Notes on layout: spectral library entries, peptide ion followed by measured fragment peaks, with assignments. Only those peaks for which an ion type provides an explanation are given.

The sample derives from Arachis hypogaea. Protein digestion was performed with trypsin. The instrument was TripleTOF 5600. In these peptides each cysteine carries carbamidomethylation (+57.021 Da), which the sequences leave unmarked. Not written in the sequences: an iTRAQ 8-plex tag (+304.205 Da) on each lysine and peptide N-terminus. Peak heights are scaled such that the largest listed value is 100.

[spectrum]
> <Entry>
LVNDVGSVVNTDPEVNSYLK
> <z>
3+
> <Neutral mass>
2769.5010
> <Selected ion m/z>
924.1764
#peak_mz	relative abundance	ion
746.434	100	b(4)
451.315	59	y(1)
418.300	55	b(1)
971.531	50	b(7)-H2O
564.407	33	y(2)
1070.606	24	b(8)-H2O
845.510	21	b(5)
727.458	18	y(3)
631.410	17	b(3)
1156.661	17	y(7)
989.560	16	b(7)
517.359	16	b(2)
902.525	14	b(6)
1187.690	14	b(9)
329.146	13	int. VND
1088.635	13	b(8)
390.301	13	a(1)
928.551	11	y(5)
440.214	10	int. PEVN
961.560	10	a(7)
342.131	10	int. DPE
1071.591	9	b(8)-NH3
911.514	9	y(5)-NH3
1027.601	8	y(6)
1253.713	8	y(8)
430.196	8	int. VNTD
814.488	8	y(4)
Reliability: 0.99

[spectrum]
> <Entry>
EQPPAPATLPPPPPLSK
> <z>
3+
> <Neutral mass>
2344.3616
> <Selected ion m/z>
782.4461
#peak_mz	relative abundance	ion
562.312	100	b(2)
568.853	96	y(8)(2+)
942.593	61	y(6)
845.533	52	y(5)
1136.696	49	y(8)
1209.670	48	b(9)
451.313	47	y(1)
434.259	43	b(1)
545.297	42	b(2)-NH3
1039.644	31	y(7)
1096.597	28	b(8)
434.240	25	int. PPAPA
827.450	23	b(5)
270.146	20	int. PAT
1078.588	19	b(8)-H2O
520.338	17	y(2)-H2O
266.147	17	int. PPA
748.472	16	y(4)
651.433	14	y(3)
1192.645	13	b(9)-NH3
Reliability: 0.99

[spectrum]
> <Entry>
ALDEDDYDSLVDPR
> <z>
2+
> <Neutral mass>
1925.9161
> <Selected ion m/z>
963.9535
#peak_mz	relative abundance	ion
272.173	100	y(2)
175.121	11	y(1)
604.369	8	b(3)
686.383	6	y(6)
489.329	5	b(2)
1241.542	5	b(8)
733.395	4	b(4)
255.141	4	y(2)-NH3
848.442	3	b(5)
1328.577	3	b(9)
1126.509	2	b(7)
369.184	2	y(3)-H2O
1438.601	2	y(12)
461.331	2	a(2)
387.195	2	y(3)
1441.650	2	b(10)
348.255	1	a(1)
Reliability: 0.99

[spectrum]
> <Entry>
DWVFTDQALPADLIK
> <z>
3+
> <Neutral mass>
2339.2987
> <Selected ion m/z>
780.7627
#peak_mz	relative abundance	ion
705.385	100	b(3)
451.315	84	y(1)
420.235	72	b(1)
284.124	59	int. PAD
606.318	48	b(2)
1068.530	28	b(6)
564.399	26	y(2)
578.319	23	a(2)
397.205	22	int. LPAD
345.141	19	int. TDQ
953.506	19	b(5)
1267.637	18	b(8)
677.387	17	a(3)
159.094	15	imm(W)
1196.576	13	b(7)
305.210	12	whole tag
677.475	11	y(3)
792.501	10	y(4)
960.598	6	y(6)
364.148	6	int. FTD
935.483	6	b(5)-H2O
852.455	6	b(4)
Reliability: 0.99